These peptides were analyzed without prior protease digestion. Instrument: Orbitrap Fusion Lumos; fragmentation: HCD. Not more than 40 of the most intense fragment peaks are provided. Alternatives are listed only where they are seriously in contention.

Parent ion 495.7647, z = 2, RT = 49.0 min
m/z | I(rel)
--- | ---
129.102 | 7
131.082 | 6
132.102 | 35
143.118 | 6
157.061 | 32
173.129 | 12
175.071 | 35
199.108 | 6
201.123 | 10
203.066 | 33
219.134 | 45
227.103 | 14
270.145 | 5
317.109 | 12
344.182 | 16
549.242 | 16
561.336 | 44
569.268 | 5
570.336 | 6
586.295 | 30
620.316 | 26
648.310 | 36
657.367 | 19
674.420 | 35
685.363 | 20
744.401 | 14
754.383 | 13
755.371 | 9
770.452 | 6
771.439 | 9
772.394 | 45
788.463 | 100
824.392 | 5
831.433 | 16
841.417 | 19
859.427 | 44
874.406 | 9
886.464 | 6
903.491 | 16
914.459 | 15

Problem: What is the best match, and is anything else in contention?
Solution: SDNLRVSSL (firm, 99%)

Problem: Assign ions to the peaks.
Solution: y1 = 132.102, a2 = 175.071, y2-H2O = 201.123, b2 = 203.066, y2 = 219.134, b3 = 317.109, y5 = 561.336, b5-NH3 = 569.268, b5 = 586.295, a6 = 657.367, y6 = 674.420, b6 = 685.363, a7 = 744.401, b7-H2O = 754.383, b7-NH3 = 755.371, y7-H2O = 770.452, y7-NH3 = 771.439, b7 = 772.394, y7 = 788.463, a8 = 831.433, b8-H2O = 841.417, b8 = 859.427, y8-NH3 = 886.464, y8 = 903.491

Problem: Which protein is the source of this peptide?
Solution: Transmembrane protease serine 3 (TMPRSS3, P57727), residues 153 to 161.